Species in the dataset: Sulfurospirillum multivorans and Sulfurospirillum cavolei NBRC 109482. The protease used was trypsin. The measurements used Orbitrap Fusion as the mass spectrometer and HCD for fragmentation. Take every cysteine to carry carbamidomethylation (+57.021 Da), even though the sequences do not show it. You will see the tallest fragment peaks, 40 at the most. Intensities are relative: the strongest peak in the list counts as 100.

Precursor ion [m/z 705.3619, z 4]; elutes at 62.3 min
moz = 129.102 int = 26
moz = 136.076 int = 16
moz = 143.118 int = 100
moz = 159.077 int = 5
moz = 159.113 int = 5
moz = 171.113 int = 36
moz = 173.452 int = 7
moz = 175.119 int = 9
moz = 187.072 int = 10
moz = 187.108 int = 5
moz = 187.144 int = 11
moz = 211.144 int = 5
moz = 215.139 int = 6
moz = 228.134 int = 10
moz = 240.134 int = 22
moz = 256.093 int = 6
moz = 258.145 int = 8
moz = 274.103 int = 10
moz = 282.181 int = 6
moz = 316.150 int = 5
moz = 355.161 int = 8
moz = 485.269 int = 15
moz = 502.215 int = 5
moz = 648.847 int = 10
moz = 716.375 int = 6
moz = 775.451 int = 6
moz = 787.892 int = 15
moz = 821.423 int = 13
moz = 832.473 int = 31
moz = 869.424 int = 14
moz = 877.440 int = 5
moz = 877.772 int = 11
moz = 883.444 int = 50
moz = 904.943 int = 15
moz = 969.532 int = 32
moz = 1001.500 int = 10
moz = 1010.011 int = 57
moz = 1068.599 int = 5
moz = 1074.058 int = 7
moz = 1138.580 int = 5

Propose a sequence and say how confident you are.
AVGESVEKPLAYYDNNVHGTLCLLR
Posterior probability: 99%

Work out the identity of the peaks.
175.119 = y1, 775.451 = y6, 832.473 = y7, 969.532 = y8, 485.269 = y8²⁺, 1068.599 = y9, 648.847 = y11²⁺, 787.892 = y13²⁺, 869.424 = y14²⁺, 904.943 = y15²⁺, 1010.011 = y17²⁺, 1074.058 = y18²⁺, 716.375 = y18³⁺, 1138.580 = y19²⁺, 821.423 = y21³⁺, 883.444 = y23³⁺, 171.113 = b2, 228.134 = b3, 1001.500 = y17-NH3²⁺, 143.118 = a2, 159.077 = GT internal, 159.113 = SV-CO internal, 187.072 = GE internal, 187.108 = SV internal, 187.144 = TL-CO internal, 211.144 = PL internal, 215.139 = TL internal, 240.134 = EK-H2O internal, 256.093 = GES-H2O internal, 258.145 = EK internal, 274.103 = GES internal, 282.181 = PLA internal, 316.150 = ESV internal, 136.076 = imm Y

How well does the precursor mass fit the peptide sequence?
The mass error is +2.3 ppm, as the calculated m/z is 705.3603.

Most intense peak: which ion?
What appears at m/z 143.118 is a2, namely the first 2 residues (AV), charge 1+, minus CO.

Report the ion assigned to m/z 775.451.
The ion y6 gives the peak at m/z 775.451; it corresponds to the last 6 residues (TLCLLR), charge 1+.